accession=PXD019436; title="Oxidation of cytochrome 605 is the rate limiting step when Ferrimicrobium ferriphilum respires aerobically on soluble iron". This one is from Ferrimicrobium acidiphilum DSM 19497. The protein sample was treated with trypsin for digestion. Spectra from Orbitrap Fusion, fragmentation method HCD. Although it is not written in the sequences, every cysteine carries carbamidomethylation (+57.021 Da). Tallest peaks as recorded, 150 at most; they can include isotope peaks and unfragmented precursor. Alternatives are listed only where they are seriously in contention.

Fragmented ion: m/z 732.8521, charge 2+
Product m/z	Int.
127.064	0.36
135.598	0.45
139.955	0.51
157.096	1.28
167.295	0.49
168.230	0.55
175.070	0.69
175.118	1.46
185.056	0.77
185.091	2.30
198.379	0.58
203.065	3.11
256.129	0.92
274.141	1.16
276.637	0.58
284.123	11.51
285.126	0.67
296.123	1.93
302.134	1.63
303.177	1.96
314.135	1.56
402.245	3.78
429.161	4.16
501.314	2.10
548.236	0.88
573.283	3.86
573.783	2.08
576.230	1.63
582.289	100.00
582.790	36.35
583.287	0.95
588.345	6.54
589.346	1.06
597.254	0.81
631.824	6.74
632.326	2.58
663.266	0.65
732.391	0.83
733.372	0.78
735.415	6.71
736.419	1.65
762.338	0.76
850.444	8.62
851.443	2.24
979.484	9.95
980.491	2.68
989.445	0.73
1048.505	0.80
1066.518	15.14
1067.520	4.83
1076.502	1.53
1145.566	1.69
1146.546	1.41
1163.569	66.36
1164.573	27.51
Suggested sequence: DSVPSEDFSVVQR [firm]
Modifications: none
Elemental formula: C62H97N17O24
Theoretical neutral mass: 1463.6892 Da
Error: +0.3 ppm
Explained intensity: 97%
Cleavages seen: 11 of 12
Protein: ABC1 atypical kinase-like domain-containing protein (ubiB1, A0A0D8FSK2)
Protein positions: 142-154
Organism: Ferrimicrobium acidiphilum
Measured neutral mass: 1463.690 Da
Assigned peaks:
157.10,int. PS-28
175.07,a2
175.12,y1
185.06,b2-18
185.09,int. PS
203.07,b2
274.14,a3
284.12,b3-18
285.13,b3-18 13C
296.12,int. PSE-18
302.13,b3
303.18,y2
314.14,int. PSE
402.25,y3
429.16,int. PSED
501.31,y4
573.28,y10-18^2
573.78,y10-18^2 13C
576.23,int. PSEDF
582.29,y10^2
582.79,y10^2 13C
583.29,y10^2 13C2
588.35,y5
589.35,y5 13C
597.25,b6-18
631.82,y11^2
632.33,y11^2 13C
663.27,int. PSEDFS
735.42,y6
736.42,y6 13C
850.44,y7
851.44,y7 13C
979.48,y8
980.49,y8 13C
1048.51,y9-18
1066.52,y9
1067.52,y9 13C
1145.57,y10-18
1146.55,y10-17
1163.57,y10
1164.57,y10 13C